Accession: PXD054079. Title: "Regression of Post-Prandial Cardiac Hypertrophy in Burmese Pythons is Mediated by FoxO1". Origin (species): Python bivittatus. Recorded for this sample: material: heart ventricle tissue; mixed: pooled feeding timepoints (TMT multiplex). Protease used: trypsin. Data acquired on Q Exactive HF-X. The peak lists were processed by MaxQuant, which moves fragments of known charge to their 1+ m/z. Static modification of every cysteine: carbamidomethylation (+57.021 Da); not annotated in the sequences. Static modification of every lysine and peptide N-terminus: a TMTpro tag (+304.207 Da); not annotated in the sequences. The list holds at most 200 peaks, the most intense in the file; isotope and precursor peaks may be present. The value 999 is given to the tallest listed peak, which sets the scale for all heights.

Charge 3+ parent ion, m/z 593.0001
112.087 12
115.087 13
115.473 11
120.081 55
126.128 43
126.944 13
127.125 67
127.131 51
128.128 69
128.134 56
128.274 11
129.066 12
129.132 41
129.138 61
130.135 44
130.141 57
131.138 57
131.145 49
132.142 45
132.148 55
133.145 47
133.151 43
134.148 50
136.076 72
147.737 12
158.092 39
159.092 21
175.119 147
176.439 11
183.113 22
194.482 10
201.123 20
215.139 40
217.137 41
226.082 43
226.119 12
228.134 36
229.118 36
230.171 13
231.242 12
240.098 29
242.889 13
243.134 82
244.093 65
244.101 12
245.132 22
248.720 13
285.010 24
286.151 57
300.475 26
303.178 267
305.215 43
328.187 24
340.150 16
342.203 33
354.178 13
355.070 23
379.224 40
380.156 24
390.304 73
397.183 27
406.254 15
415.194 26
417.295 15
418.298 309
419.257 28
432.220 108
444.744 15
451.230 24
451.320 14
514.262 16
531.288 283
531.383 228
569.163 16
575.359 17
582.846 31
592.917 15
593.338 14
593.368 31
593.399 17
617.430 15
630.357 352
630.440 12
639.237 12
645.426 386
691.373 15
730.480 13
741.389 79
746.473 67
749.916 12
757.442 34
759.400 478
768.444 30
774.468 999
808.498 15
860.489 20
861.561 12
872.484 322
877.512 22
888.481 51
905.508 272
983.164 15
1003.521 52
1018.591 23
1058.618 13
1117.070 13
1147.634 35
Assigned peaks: 175.119 y1 +R, 303.178 y2 +Q, 432.220 y3 +E, 531.288 y4 +V, 630.357 y5 +V, 759.400 y6 +E, 872.484 y7 +L, 1003.521 y8 +M, 418.298 b1 +I, 531.383 b2 +L, 645.426 b3 +N, 774.468 b4 +E, 905.508 b5 +M, 1018.591 b6 +L, 1147.634 b7 +E, 158.092 y1-17, 286.151 y2-17, 415.194 y3-17, 514.262 y4-17, 741.389 y6-18, 757.442 b4-17, 888.481 b5-17, 390.304 a1, 617.430 a3, 746.473 a4, 877.512 a5, 201.123 int EV-28, 215.139 int LE-28, 217.137 int ML-28, 226.082 int NE-18, 228.134 int LN, 229.118 int EV, 243.134 int LE, 244.093 int NE, 245.132 int ML, 328.187 int EVV, 342.203 int LEV, 112.087 imm. R-17, 305.215 cleaved tag, 126.128 reporter ion, 127.125 reporter ion, 127.131 reporter ion, 128.128 reporter ion, 128.134 reporter ion, 129.132 reporter ion, 129.138 reporter ion, 130.135 reporter ion, 130.141 reporter ion, 131.138 reporter ion, 131.145 reporter ion, 132.142 reporter ion, 132.148 reporter ion, 133.145 reporter ion, 133.151 reporter ion, 134.148 reporter ion
Rank 1: ILNEMLEVVEQR
Estimated confidence: 99%
Modifications: only the fixed ones; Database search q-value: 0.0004; Taxon: Python bivittatus; Stretches of unproven order: none